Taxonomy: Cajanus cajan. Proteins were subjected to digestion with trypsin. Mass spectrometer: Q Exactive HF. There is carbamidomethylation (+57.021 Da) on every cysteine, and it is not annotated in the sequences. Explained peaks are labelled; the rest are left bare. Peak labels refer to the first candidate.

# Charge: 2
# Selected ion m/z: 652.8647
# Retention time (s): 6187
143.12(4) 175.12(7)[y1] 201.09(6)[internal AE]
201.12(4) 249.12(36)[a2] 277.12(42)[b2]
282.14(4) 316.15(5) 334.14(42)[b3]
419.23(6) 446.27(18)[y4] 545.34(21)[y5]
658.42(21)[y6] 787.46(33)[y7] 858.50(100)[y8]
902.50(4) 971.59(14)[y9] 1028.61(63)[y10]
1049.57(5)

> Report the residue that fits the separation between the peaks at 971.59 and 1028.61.
The distance between the peaks is 57.02, which fits the residue mass of glycine (G), 57.02.

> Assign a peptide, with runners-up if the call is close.
#1 FEGIAEIVSAIR - secure

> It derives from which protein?
S-methyl-5-thioribose kinase (KK1_033383, A0A151RRC9), residues 416 to 427.

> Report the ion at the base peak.
Identity of m/z 858.50: y8 - the last 8 residues (AEIVSAIR), charge 1+.